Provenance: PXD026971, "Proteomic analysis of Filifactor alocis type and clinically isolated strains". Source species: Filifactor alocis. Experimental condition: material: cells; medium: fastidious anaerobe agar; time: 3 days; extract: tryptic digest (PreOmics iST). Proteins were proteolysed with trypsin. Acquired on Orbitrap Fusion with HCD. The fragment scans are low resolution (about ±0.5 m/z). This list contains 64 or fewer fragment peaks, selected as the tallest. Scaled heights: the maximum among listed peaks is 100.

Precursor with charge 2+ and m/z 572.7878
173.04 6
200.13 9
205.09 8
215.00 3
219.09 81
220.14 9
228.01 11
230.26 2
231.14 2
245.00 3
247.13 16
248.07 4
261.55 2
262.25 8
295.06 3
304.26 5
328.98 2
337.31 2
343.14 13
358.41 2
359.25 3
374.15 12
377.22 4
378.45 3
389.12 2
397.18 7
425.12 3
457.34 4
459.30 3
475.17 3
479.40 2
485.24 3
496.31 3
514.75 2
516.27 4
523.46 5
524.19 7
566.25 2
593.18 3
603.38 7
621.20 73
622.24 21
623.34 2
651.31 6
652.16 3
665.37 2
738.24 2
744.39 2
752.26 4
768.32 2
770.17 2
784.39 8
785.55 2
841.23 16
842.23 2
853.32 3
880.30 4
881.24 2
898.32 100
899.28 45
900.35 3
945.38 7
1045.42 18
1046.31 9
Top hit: VFGGYPFETK
Probability correct: 99%
Calculated mass: 1143.5601 Da
Precursor mass error: +0.9 ppm
Matched intensity: 64%
Protein: Methionine--tRNA ligase (metG, D6GRZ5)
Order not shown by the fragments: Y5-F7, T9-K10
Peaks accounted for:
173.04 6 ?
200.13 9 ?
205.09 8 ?
215.00 3 ?
219.09 81 a2+
220.14 9 ?
228.01 11 ?
230.26 2 ?
231.14 2 ?
245.00 3 ?
247.13 16 b2+
248.07 4 y2+
261.55 2 ?
262.25 8 ?
295.06 3 ?
304.26 5 ?
328.98 2 ?
337.31 2 ?
343.14 13 b4-H2O+
358.41 2 ?
359.25 3 ?
374.15 12 ?
377.22 4 y3+
378.45 3 ?
389.12 2 ?
397.18 7 ?
425.12 3 ?
457.34 4 ?
459.30 3 ?
475.17 3 ?
479.40 2 ?
485.24 3 ?
496.31 3 ?
514.75 2 ?
516.27 4 ?
523.46 5 ?
524.19 7 ?
566.25 2 ?
593.18 3 ?
603.38 7 ?
621.20 73 y5+ or b6+
622.24 21 ?
623.34 2 ?
651.31 6 ?
652.16 3 ?
665.37 2 ?
738.24 2 ?
744.39 2 ?
752.26 4 ?
768.32 2 b7+
770.17 2 ?
784.39 8 y6+
785.55 2 y6+ isotope
841.23 16 y7+
842.23 2 y7+ isotope
853.32 3 ?
880.30 4 ?
881.24 2 ?
898.32 100 y8+
899.28 45 y8+ isotope
900.35 3 ?
945.38 7 ?
1045.42 18 y9+
1046.31 9 y9+ isotope